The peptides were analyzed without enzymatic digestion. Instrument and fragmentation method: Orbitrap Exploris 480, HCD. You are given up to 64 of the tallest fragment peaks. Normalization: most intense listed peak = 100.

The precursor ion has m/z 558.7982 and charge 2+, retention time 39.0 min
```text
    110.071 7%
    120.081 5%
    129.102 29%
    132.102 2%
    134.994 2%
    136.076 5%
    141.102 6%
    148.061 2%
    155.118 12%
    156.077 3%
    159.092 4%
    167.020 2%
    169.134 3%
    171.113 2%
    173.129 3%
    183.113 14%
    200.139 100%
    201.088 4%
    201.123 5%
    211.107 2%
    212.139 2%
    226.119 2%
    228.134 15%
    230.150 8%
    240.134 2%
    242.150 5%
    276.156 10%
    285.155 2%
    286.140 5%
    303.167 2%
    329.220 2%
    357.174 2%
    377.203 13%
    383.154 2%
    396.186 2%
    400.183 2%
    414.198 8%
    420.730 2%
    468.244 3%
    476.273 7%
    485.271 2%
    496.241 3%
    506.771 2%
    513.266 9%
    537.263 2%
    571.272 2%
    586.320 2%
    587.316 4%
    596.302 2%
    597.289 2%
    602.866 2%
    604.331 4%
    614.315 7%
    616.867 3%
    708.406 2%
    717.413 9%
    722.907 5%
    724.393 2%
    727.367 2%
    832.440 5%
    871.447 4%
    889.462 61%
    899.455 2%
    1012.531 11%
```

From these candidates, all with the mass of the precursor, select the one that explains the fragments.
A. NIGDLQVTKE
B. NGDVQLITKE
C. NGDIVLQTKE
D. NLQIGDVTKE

The answer is NIGDLQVTKE, option A. Matched b and y fragment ions: 13 for A, 4 for B, 6 for C and 7 for D.

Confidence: very high
Peak labels:
| m/z | ion |
|---|---|
| 148.061 | y1 |
| 171.113 | internal-IG |
| 173.129 | internal-VT-CO |
| 183.113 | internal-VT-H2O |
| 200.139 | a2 |
| 201.123 | internal-VT |
| 211.107 | b2-NH3 |
| 212.139 | internal-TK-H2O |
| 228.134 | b2 |
| 230.150 | internal-TK |
| 242.150 | internal-LQ |
| 276.156 | y2 |
| 285.155 | b3 |
| 286.140 | internal-IGD |
| 329.220 | internal-VTK |
| 357.174 | internal-DLQ |
| 377.203 | y3 |
| 383.154 | b4-NH3 |
| 400.183 | b4 |
| 414.198 | internal-GDLQ |
| 476.273 | y4 |
| 485.271 | b9^2 |
| 496.241 | b5-NH3 |
| 513.266 | b5 |
| 586.320 | y5-H2O |
| 604.331 | y5 |
| 717.413 | y6 |
| 832.440 | y7 |
| 871.447 | y8-H2O |
| 889.462 | y8 |